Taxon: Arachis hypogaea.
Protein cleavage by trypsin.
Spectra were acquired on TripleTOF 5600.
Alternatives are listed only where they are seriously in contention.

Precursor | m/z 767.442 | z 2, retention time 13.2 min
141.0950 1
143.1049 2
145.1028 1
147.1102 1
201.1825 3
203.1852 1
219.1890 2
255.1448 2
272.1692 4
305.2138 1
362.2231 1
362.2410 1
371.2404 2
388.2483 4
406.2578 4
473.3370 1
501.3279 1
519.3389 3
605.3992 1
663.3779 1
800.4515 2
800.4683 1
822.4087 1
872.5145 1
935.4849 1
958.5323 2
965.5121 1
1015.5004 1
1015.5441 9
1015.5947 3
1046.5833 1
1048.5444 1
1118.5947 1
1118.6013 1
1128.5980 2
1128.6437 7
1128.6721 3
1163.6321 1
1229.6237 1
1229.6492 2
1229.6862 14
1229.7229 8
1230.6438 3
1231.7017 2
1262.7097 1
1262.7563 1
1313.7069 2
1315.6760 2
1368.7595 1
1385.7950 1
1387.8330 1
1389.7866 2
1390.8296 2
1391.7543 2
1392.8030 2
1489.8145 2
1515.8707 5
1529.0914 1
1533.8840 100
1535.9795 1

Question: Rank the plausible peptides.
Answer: [+304.2054]-TLGSAGSSVVVPR, high

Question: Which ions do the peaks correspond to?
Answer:
y2-17: 255.1448
y2: 272.1692
y3: 371.2404
b1: 406.2578
b2-18: 501.3279
b2: 519.3389
y8: 800.4683
y10: 958.5323
b8: 965.5121
y11: 1015.5441
b9-18: 1046.5833
y12: 1128.6437
b10: 1163.6321
b11: 1262.7097
precursor: 1533.8840